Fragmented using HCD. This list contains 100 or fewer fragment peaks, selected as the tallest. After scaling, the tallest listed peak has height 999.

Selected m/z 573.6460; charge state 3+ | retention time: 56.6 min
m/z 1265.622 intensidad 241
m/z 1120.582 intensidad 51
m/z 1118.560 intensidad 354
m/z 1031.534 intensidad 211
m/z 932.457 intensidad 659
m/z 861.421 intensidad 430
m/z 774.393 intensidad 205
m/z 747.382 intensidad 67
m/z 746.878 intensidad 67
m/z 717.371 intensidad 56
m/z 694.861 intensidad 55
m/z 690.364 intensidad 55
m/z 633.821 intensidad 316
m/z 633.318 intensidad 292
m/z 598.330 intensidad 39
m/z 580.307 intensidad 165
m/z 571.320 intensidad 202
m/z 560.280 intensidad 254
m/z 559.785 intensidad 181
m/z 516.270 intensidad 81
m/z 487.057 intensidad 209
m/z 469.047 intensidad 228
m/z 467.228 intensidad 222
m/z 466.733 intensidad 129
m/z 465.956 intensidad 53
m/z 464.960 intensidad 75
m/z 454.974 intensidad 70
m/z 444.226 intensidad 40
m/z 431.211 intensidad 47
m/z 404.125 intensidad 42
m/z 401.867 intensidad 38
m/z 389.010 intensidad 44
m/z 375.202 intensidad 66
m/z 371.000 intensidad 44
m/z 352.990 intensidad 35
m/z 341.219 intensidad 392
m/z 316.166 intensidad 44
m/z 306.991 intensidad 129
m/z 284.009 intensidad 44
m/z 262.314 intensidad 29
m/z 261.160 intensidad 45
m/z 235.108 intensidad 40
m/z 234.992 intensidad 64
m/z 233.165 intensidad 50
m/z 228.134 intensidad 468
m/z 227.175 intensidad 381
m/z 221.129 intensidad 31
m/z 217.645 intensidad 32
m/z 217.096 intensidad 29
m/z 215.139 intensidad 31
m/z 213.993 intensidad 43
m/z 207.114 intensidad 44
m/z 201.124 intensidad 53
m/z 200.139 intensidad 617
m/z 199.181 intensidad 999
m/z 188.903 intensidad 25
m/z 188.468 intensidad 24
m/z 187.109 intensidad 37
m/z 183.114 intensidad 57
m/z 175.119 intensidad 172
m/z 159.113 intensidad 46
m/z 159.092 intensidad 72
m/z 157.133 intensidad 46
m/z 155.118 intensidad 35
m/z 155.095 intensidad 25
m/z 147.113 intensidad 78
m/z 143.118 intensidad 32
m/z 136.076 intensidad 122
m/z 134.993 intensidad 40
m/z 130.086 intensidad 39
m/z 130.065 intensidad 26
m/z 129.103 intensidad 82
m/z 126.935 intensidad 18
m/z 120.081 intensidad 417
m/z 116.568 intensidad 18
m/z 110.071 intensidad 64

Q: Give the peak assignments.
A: imm H (110.071), imm F (120.081), imm Y (136.076), int SV-CO (159.113), y1 (175.119), int SV (187.109), a2 (199.181), int IN-CO (200.139), int FS-CO (207.114), int FS-H2O (217.096), b2 (227.175), int IN (228.134), int IF-CO (233.165), int FS (235.108), int IF (261.160), b3 (341.219), int NIF (375.202), y7(2+) (431.211), y8(2+) (466.733), y3 (467.228), y9(2+) (516.270), y10(2+) (559.785), y4 (580.307), y11(2+) (633.318), y11(2+)+i (633.821), y5 (717.371), y13(2+) (746.878), y13(2+)+i (747.382), y6 (774.393), y7 (861.421), y8 (932.457), y9 (1031.534), y10 (1118.560), y11 (1265.622)

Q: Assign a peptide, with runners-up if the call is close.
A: IINIFSVASGHLYER
Confidence: very high, 99%
Competing matches: none

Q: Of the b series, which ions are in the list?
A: b2 and b3.

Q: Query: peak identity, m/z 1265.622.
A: You are looking at y11 at m/z 1265.622, which corresponds to the last 11 residues (FSVASGHLYER), charge 1+.

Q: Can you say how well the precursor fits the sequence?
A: The computed m/z is 573.6457; the error is therefore +0.6 ppm.